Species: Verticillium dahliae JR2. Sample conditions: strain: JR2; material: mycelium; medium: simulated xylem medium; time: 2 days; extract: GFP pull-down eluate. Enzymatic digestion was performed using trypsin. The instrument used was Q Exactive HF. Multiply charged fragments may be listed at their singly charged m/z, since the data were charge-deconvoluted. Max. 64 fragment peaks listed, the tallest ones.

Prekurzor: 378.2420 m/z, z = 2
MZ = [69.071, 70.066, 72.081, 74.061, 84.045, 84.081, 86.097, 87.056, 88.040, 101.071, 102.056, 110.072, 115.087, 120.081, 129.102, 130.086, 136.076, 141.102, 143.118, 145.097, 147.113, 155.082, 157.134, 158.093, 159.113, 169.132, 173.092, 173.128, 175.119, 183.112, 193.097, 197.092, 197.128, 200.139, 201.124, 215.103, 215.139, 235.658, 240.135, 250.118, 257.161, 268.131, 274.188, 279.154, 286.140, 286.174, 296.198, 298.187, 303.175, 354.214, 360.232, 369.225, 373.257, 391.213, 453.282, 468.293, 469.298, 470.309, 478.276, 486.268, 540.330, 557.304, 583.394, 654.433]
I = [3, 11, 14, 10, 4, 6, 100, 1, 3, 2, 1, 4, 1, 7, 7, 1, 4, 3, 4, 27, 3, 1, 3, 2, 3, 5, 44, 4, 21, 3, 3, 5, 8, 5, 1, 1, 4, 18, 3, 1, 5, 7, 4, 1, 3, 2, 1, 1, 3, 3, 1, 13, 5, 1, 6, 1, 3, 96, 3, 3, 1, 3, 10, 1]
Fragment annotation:
175.119  y(1) +R
274.188  y(2) +V
373.257  y(3) +V
470.309  y(4) +P
235.658  y(4) 2+
583.394  y(5) +I
654.433  y(6) +A
173.092  b(2) +TA
286.174  b(3) +I
158.093  y(1)-NH3
257.161  y(2)-NH3
453.282  y(4)-NH3
155.082  b(2)-H2O
74.061  a(1)
145.097  a(2)
169.132  internal PV-CO
197.128  internal PV
296.198  internal PVV
70.066  Imm-P
72.081  Imm-V
86.097  Imm-L/I
Candidate sequences: {"TAIPVVR": "secure"}
PTMs: none
Molecular formula: C34H62N10O9
Calculated monoisotopic mass: 754.4701 Da
Precursor error: -0.9 ppm
Explained intensity: 74%
Bond coverage: 6 of 6